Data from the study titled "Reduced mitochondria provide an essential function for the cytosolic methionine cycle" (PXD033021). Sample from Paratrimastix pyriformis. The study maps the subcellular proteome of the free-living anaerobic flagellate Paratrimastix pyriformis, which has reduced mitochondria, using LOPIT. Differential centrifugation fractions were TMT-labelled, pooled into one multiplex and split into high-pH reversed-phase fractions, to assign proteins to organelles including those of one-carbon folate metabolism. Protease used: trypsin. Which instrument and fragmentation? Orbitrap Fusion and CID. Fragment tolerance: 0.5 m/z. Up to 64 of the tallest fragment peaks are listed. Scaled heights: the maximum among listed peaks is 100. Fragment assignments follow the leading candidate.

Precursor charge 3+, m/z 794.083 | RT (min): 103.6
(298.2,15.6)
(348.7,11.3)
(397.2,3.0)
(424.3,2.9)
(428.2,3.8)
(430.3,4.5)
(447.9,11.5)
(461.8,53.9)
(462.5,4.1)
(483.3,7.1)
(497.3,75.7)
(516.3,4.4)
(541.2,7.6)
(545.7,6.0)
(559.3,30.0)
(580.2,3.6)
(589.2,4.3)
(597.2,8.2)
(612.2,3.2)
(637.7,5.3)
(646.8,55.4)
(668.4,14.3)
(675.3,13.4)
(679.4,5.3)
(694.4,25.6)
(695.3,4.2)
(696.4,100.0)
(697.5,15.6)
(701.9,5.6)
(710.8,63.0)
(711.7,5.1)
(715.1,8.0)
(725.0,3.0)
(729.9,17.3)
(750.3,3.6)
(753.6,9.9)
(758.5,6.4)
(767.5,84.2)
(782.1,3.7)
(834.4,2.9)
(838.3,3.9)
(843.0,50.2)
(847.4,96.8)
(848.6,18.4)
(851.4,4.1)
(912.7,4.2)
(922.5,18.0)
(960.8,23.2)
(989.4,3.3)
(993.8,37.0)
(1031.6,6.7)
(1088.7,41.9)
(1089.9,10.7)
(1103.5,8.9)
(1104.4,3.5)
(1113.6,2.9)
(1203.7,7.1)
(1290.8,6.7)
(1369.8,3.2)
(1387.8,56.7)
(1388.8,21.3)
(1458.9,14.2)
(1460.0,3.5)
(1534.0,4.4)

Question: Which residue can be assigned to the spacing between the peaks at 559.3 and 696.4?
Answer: The interval measures 137.1 and matches histidine (H), residue mass 137.1.

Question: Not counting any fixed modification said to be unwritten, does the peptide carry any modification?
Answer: Yes, specifically a TMT 6/10/11-plex tag on the N-terminus.

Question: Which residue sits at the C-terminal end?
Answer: R, that is, arginine.

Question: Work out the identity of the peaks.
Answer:
679.4	y5
847.4	y7
424.3	y7^2
960.8	y8
1031.6	y9
1088.7	y10
1203.7	y11
1290.8	y12
1387.8	y13
694.4	y13^2
1458.9	y14
729.9	y14^2
843.0	y16^2
430.3	b2
559.3	b3
696.4	b4
348.7	b4^2
397.2	b5^2
922.5	b6
461.8	b6^2
993.8	b7
497.3	b7^2
646.8	b10^2
675.3	b11^2
710.8	b12^2
1534.0	b13
767.5	b13^2
851.4	b15^2
989.4	b17^2
1103.5	b19^2
1369.8	y13-H2O
701.9	b12-H2O^2
758.5	b13-H2O^2
668.4	a4
697.5	b4 M+1
848.6	y7 M+1
1089.9	y10 M+1
1388.8	y13 M+1
1460.0	y14 M+1

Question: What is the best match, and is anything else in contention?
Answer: [TMT6plex]-TVEHPEAPSDGALPAYLLDR
Confidence: almost certain, 99%

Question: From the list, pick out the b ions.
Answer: b2, b3, b4, b5, b6, b7, b10, b11, b12, b13, b15, b17 and b19.

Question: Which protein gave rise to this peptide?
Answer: Ribosome biogenesis protein NSA2 (PAPYR_5619, A0ABQ8UME6), residues 1749 to 1768.